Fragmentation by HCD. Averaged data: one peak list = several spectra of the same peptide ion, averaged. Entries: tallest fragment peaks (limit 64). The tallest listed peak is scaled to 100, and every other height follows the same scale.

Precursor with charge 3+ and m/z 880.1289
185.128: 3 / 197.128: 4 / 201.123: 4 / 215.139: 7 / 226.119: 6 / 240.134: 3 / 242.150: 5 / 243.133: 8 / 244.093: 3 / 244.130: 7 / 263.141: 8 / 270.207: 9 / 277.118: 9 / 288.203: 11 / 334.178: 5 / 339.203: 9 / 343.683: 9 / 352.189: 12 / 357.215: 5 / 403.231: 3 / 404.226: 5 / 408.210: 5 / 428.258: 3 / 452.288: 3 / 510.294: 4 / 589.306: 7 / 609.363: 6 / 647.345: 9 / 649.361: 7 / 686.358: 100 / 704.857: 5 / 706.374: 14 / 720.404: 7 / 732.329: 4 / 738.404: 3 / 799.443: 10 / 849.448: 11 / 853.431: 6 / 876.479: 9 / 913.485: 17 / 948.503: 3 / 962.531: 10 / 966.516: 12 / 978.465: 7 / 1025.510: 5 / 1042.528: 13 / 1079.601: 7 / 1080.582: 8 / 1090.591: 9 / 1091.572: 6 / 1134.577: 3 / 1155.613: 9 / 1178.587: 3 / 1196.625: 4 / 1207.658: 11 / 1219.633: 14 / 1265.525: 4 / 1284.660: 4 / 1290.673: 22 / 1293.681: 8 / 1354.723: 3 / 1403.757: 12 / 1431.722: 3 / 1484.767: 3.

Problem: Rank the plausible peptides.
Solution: LEGPIVEDILQFELENLPGQSAAR
Estimated probability: 99%

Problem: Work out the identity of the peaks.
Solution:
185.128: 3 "?" / 197.128: 4 "?" / 201.123: 4 "?" / 215.139: 7 "a2" / 226.119: 6 "?" / 240.134: 3 "?" / 242.150: 5 "int(LQ)" / 243.133: 8 "b2" / 244.093: 3 "int(EN)" / 244.130: 7 "?" / 263.141: 8 "?" / 270.207: 9 "?" / 277.118: 9 "int(FE)" / 288.203: 11 "?" / 334.178: 5 "?" / 339.203: 9 "?" / 343.683: 9 "y7^2" / 352.189: 12 "?" / 357.215: 5 "?" / 403.231: 3 "?" / 404.226: 5 "y4" / 408.210: 5 "?" / 428.258: 3 "?" / 452.288: 3 "?" / 510.294: 4 "b5" / 589.306: 7 "y6" / 609.363: 6 "b6" / 647.345: 9 "?" / 649.361: 7 "?" / 686.358: 100 "y7" / 704.857: 5 "?" / 706.374: 14 "?" / 720.404: 7 "?" / 732.329: 4 "?" / 738.404: 3 "b7" / 799.443: 10 "y8" / 849.448: 11 "?" / 853.431: 6 "b8" / 876.479: 9 "?" / 913.485: 17 "y9" / 948.503: 3 "b9-H2O" / 962.531: 10 "?" / 966.516: 12 "b9" / 978.465: 7 "?" / 1025.510: 5 "y10-NH3" / 1042.528: 13 "y10" / 1079.601: 7 "b10" / 1080.582: 8 "?" / 1090.591: 9 "?" / 1091.572: 6 "?" / 1134.577: 3 "?" / 1155.613: 9 "y11" / 1178.587: 3 "?" / 1196.625: 4 "?" / 1207.658: 11 "b11" / 1219.633: 14 "?" / 1265.525: 4 "?" / 1284.660: 4 "y12" / 1290.673: 22 "?" / 1293.681: 8 "?" / 1354.723: 3 "b12" / 1403.757: 12 "?" / 1431.722: 3 "y13" / 1484.767: 3 "?".

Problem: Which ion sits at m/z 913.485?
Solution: The peak at m/z 913.485 is the ion y9, which here means the last 9 residues (NLPGQSAAR), charge 1+.

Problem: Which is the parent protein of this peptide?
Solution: Cardiolipin synthase B (clsB, P0AA84), residues 151 to 174.

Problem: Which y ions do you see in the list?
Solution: y4, y6, y7, y8, y9, y10, y11, y12 and y13.